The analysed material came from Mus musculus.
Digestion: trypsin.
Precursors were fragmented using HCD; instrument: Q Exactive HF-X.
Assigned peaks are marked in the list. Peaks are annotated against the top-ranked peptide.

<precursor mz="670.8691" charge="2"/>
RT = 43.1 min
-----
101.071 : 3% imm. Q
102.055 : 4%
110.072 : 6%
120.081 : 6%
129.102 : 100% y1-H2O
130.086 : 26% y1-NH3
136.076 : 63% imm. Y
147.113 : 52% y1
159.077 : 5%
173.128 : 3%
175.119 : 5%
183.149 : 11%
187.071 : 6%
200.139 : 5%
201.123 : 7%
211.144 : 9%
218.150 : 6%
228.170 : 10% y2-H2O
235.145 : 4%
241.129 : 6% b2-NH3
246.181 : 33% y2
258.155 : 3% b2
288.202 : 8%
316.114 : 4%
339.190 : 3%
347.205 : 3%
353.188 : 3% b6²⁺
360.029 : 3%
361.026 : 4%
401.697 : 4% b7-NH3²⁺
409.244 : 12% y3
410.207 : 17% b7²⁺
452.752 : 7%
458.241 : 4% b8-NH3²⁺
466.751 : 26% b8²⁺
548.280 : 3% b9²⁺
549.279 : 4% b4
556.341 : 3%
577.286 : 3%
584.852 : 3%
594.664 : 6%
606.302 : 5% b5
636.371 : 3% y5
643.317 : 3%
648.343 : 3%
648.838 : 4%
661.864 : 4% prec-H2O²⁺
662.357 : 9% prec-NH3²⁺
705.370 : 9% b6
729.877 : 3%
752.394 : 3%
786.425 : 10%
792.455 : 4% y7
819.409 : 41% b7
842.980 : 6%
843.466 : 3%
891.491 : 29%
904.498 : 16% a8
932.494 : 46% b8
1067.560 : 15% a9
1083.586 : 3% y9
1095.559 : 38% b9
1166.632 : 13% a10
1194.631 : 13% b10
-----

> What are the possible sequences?
TRYQGVNLYVK
Conf.: secure

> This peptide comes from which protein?
Polyadenylate-binding protein 1 (Pabpc1, P29341), residues 289 to 299.

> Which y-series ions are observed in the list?
y1, y2, y3, y5, y7 and y9.

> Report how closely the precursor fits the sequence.
Theoretical m/z = 670.8697, thus error = -0.9 ppm.